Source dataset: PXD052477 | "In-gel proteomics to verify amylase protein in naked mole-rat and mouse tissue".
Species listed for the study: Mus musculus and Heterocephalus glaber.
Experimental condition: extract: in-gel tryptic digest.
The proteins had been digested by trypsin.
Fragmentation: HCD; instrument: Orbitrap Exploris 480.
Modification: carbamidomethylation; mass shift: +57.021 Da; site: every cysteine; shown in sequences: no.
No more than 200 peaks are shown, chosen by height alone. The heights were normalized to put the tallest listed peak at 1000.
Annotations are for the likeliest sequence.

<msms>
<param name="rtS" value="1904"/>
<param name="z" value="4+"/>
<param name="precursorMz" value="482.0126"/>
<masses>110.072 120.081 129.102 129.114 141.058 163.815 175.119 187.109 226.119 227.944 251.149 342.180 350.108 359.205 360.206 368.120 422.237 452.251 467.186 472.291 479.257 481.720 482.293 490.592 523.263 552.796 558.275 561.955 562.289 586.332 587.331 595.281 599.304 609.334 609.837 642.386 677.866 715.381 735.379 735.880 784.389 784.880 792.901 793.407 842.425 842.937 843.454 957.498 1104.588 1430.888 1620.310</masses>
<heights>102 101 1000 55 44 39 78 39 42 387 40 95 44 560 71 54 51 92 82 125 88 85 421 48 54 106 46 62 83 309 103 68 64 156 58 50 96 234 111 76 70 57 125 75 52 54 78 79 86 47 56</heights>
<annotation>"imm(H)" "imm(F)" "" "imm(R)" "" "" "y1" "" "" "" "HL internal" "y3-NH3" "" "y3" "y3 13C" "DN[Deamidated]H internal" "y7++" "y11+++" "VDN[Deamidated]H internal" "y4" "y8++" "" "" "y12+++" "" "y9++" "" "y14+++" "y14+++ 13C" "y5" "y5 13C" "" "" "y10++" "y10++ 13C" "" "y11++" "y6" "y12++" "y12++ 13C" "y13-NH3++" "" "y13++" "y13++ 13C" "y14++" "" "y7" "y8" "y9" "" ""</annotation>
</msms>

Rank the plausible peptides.
1. IKVDN[Deamidated]HLFNKENLPSR - 0.98

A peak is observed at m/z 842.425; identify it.
The ion y14++ accounts for m/z 842.425: the last 14 residues (VDNHLFNKENLPSR), charge 2+.

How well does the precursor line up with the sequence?
The calculated m/z comes out at 482.0114, for an error of +2.4 ppm.

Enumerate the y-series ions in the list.
y1, y3, y4, y5, y6, y7, y8, y9, y10, y11, y12, y13 and y14.